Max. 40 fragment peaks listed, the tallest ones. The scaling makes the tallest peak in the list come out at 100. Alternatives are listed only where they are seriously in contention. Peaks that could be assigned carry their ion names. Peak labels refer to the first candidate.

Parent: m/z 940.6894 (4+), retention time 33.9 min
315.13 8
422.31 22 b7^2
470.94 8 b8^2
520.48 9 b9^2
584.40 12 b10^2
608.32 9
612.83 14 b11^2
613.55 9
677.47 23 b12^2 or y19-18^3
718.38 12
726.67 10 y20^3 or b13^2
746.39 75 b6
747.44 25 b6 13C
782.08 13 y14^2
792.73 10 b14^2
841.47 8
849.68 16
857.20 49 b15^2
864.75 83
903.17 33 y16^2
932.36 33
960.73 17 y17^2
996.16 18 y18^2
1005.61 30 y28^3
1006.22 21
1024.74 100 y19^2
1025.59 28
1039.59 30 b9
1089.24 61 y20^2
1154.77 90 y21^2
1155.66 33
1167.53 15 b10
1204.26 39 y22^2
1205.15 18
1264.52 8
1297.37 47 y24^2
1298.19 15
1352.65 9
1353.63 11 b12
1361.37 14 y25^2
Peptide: RPQYSNPPVQGEVMEGADNQGAGEQGRPVRQNMY
Chance of being right: 90%
Elemental formula: C156H243N51O54S2
Error: +0.2 ppm
Bonds covered: 14 of 33
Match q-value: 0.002
Protein's organism: Mus musculus
Neutral mass: 3758.728 Da
Cleavage: one end was not made by the enzyme

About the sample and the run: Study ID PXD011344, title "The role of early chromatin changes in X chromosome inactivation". This sample is of Mus musculus origin. The digestion used trypsin. Spectra were recorded on Orbitrap Fusion using HCD fragmentation. Fragment tolerance: 0.5 m/z.